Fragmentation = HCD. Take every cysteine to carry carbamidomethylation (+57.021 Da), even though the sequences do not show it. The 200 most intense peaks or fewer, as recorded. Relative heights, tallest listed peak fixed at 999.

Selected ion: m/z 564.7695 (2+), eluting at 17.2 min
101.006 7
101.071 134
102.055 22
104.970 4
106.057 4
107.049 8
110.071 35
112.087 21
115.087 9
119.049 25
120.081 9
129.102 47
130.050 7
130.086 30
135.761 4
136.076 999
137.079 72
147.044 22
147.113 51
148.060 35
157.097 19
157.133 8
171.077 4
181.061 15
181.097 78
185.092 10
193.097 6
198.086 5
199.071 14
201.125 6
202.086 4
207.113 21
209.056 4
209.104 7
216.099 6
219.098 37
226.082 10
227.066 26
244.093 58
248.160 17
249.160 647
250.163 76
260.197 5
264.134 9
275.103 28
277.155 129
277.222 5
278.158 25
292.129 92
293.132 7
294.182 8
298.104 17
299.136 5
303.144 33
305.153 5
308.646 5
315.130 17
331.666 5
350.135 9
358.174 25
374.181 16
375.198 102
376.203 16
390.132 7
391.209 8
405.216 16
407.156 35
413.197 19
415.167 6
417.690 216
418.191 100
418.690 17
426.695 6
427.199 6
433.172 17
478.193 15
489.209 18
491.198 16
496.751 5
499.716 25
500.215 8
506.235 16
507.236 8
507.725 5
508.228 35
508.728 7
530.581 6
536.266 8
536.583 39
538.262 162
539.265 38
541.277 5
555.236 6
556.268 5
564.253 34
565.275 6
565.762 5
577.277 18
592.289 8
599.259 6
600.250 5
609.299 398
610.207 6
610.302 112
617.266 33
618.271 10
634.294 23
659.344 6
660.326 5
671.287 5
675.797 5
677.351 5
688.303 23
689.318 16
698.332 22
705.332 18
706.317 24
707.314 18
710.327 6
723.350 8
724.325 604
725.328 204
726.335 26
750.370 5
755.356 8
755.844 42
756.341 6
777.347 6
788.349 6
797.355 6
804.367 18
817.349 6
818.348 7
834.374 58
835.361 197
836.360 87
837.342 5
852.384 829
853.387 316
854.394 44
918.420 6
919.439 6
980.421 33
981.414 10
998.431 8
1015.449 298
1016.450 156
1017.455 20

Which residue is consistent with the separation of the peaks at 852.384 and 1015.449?
Measured gap 163.065 versus residue mass 163.063: a match to tyrosine (Y).

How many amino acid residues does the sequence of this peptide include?
9 residues in total.

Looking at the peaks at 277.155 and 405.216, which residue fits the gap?
Measured gap 128.061 versus residue mass 128.059: a match to glutamine (Q).

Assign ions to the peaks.
y1 = 148.06 | y2 = 219.10 | y3 = 375.20 | y4 = 538.26 | y5 = 609.30 | y5 2+ = 305.15 | y6 = 724.33 | y7 = 852.38 | y7 2+ = 426.70 | y8 = 1015.45 | y8 2+ = 508.23 | b2 = 277.16 | b3 = 405.22 | y1-H2O = 130.05 | y3-NH3 = 358.17 | y6-H2O = 706.32 | y7-H2O = 834.37 | y7-NH3 = 835.36 | y7-H2O 2+ = 417.69 | y8-NH3 2+ = 499.72 | a2 = 249.16 | internal QD-CO = 216.10 | internal QD = 244.09 | internal YQ-CO = 264.13 | internal YQ = 292.13 | internal QDA = 315.13 | internal DAY = 350.14 | internal AYR = 391.21 | internal YQD = 407.16 | internal YQDA = 478.19 | internal DAYR = 506.24 | immonium Q = 101.07 | immonium E = 102.06 | immonium R-NH3 = 112.09 | immonium Y = 136.08 | immonium Y iso1 = 137.08 | a2 iso1 = 250.16 | b2 iso1 = 278.16 | internal YQ iso1 = 293.13 | y3 iso1 = 376.20 | y7-H2O 2+ iso1 = 418.19 | y7-H2O 2+ iso2 = 418.69 | y7 2+ iso1 = 427.20 | y8-NH3 2+ iso1 = 500.22 | internal DAYR iso1 = 507.24 | y8 2+ iso1 = 508.73 | y4 iso1 = 539.27 | y5 iso1 = 610.30 | y6-H2O iso1 = 707.31 | y6 iso1 = 725.33 | y6 iso2 = 726.34 | y7-NH3 iso1 = 836.36 | y7 iso1 = 853.39 | y7 iso2 = 854.39 | y8 iso1 = 1016.45 | y8 iso2 = 1017.46

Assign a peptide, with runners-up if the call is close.
1) IYQDAYRAE	99%

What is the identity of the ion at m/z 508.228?
That's y8 2+ at m/z 508.228, in other words the last 8 residues (YQDAYRAE), charge 2+.

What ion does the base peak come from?
The peak at m/z 136.076 comes from immonium Y, that is, the immonium ion of tyrosine.